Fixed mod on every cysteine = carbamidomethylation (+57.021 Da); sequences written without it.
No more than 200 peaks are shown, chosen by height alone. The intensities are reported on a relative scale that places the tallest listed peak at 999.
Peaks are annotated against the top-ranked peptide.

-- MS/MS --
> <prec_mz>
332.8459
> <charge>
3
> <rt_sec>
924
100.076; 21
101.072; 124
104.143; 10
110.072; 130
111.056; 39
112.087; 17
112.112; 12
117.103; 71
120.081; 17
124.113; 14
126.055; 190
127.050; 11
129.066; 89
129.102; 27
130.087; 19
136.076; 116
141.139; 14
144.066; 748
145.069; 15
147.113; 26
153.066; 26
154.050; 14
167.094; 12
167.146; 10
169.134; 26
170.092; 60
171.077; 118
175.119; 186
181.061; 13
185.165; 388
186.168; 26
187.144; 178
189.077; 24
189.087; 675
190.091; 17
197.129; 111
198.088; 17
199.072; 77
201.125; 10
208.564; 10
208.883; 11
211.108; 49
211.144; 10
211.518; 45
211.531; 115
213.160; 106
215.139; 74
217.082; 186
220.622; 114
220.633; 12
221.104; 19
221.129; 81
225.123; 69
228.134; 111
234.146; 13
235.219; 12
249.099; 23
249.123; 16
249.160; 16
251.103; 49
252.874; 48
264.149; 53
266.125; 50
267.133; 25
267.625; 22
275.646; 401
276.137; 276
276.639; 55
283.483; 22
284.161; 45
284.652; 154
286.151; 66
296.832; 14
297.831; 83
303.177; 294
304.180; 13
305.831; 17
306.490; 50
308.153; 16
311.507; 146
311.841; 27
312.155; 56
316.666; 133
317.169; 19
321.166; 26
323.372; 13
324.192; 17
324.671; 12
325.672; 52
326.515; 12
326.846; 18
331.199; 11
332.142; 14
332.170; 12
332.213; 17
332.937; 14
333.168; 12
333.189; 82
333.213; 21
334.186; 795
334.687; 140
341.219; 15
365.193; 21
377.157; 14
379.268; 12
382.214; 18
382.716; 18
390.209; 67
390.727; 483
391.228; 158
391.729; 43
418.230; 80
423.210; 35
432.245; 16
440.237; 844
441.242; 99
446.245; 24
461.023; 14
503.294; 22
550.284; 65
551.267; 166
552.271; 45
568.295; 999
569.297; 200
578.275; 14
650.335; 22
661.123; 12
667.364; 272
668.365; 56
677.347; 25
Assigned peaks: Imm-Q (101.072), Imm-H (110.072), Imm-R-NH3 (112.087), y1 (175.119), int LV-CO (185.165), int LV-CO 13C (186.168), int TL-CO (187.144), a2 (189.087), a2 13C (190.091), int TL-H2O (197.129), b2-H2O (199.072), int LV (213.160), int TL (215.139), b2 (217.082), y3++ (220.622), int VQ (228.134), int QH (266.125), y4-NH3++ (276.137), y4-NH3++ 13C (276.639), y4++ (284.652), y2-NH3 (286.151), y2 (303.177), y2 13C (304.180), b3-H2O (312.155), y5-NH3++ (325.672), precursor-H2O+++ (326.846), int LVQ (341.219), int VQH (365.193), y6-NH3++ (382.214), y6++ (390.727), y6++ 13C (391.228), y6++ 13C2 (391.729), y3-NH3 (423.210), y7-H2O++ (432.245), y3 (440.237), y3 13C (441.242), y4-H2O (550.284), y4-NH3 (551.267), y4-NH3 13C (552.271), y4 (568.295), y4 13C (569.297), y5-NH3 (650.335), y5 (667.364), y5 13C (668.365)
Match: DTLVQHQR (firm)
PTMs: none
Error: +1.0 ppm
Residues whose order the peaks leave open: D1-T2

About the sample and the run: The sample was prepared from Homo sapiens. Sample details: strain: U2OS; material: cells; method: Q Exactive HF; fraction: F1. For digestion, trypsin was used. Dissociation method: HCD.